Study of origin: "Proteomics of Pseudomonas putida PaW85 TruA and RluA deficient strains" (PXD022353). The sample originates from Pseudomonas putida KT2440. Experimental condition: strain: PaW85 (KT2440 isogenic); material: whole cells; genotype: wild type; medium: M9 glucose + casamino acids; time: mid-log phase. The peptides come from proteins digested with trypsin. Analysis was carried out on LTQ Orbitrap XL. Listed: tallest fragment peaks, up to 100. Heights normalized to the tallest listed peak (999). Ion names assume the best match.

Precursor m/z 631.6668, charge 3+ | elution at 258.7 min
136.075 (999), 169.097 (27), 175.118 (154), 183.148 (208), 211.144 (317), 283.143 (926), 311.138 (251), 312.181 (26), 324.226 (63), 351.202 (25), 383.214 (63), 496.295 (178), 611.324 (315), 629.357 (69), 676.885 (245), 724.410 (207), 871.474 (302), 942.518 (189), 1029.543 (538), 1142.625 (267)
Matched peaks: immonium Y 136.075; a2 283.143; y9 1029.543; int(PL) 211.144; y5 611.324; y7 871.474; y10 1142.625; b2 311.138; y12++ 676.885; int(PL-CO) 183.148; y6 724.410; y8 942.518; y4 496.295; y1 175.118; y3 383.214; int(PLL) 324.226; y2 312.181
Peptide: YFETPLLSAFIDLAHR
Confidence: strong, 95%
Modifications: none | Formula: C90H133N21O24 | Calculated mass: 1891.9832 Da | Error: -2.5 ppm | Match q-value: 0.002 | Protein match: D-2-hydroxyglutarate dehydrogenase (ydiJ, Q88EH0) | Position in protein: 791-806 | Protein's organism: Pseudomonas putida | Precursor neutral mass: 1891.979 Da | Order not fixed by the main ion series: Y1-F2, E3-T4, P5-L6